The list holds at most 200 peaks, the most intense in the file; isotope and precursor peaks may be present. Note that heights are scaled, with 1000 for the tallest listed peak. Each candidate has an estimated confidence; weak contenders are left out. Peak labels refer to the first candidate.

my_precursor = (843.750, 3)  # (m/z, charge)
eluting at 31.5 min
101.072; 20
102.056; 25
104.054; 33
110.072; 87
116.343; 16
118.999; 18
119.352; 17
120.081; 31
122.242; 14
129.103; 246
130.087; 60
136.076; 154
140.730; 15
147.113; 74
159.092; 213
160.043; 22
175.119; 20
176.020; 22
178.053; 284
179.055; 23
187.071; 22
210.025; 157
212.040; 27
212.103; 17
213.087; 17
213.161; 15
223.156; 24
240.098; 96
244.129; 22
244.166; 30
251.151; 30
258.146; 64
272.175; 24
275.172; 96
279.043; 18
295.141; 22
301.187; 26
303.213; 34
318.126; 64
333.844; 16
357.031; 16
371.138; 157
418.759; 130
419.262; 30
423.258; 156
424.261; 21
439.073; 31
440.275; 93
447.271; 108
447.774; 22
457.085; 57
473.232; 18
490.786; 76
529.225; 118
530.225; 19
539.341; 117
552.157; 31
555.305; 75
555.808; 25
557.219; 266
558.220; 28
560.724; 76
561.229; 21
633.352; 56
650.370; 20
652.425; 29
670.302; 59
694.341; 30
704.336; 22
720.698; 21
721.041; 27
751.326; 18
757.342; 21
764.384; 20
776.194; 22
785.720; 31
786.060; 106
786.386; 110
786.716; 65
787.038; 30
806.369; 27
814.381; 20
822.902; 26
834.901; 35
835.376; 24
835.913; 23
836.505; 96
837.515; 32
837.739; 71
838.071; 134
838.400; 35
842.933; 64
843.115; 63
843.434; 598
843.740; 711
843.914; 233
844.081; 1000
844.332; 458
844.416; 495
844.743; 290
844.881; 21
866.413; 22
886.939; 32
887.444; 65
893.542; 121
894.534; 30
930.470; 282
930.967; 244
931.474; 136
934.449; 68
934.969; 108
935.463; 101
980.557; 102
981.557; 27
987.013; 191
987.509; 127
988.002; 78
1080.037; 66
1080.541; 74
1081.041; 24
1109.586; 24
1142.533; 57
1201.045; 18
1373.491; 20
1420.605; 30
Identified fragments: 147.113 -> y1, 303.213 -> y2, 440.275 -> y3, 539.341 -> y4, 652.425 -> y5, 836.505 -> y7, 418.759 -> y7++, 893.542 -> y8, 447.271 -> y8++, 980.557 -> y9, 490.786 -> y9++, 1109.586 -> y10, 555.305 -> y10++, 694.341 -> y12++, 822.902 -> y14++, 886.939 -> y15++, 930.470 -> y16++, 987.013 -> y17++, 1080.037 -> y18++, 240.098 -> b2, 371.138 -> b3, 557.219 -> b4, 670.302 -> b5, 757.342 -> b6, 1142.533 -> b9, 1420.605 -> b11, 129.103 -> y1-H2O, 130.087 -> y1-NH3, 814.381 -> y14-NH3++, 212.103 -> a2, 529.225 -> a4, 837.739 -> precursor-H2O+++, 838.071 -> precursor-NH3+++, 843.740 -> precursor+++, 213.161 -> int. IV, 318.126 -> int. MW, 473.232 -> int. SKQE, 101.072 -> Q immonium, 102.056 -> E immonium, 104.054 -> M immonium, 110.072 -> H immonium, 136.076 -> Y immonium, 159.092 -> W immonium, 419.262 -> y7++ isotope, 447.774 -> y8++ isotope, 530.225 -> a4 isotope, 555.808 -> y10++ isotope, 558.220 -> b4 isotope, 837.515 -> y7 isotope, 838.400 -> precursor-NH3+++ isotope, 844.081 -> precursor+++ isotope, 844.416 -> precursor+++ 2nd isotope, 844.743 -> precursor+++ 3rd isotope, 887.444 -> y15++ isotope, 930.967 -> y16++ isotope, 931.474 -> y16++ 2nd isotope, 981.557 -> y9 isotope, 987.509 -> y17++ isotope, 988.002 -> y17++ 2nd isotope, 1080.541 -> y18++ isotope, 1081.041 -> y18++ 2nd isotope
Shortlist:
- [Gln->pyro-Glu]-QQMWISKQEYDESGPSIVHRK (prob. 99%)
PTMs: cyclisation to pyroglutamate on the N-terminus

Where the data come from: Species sampled: Homo sapiens. Sample details: strain: HUVEC; material: endothelial cell lysate immunoprecipitate; treatment: VEGF; time: 30 min; extract: control IP (mouse IgG); method: nanoLC-MS/MS Q Exactive, label-free DDA. Which fragmentation method? HCD.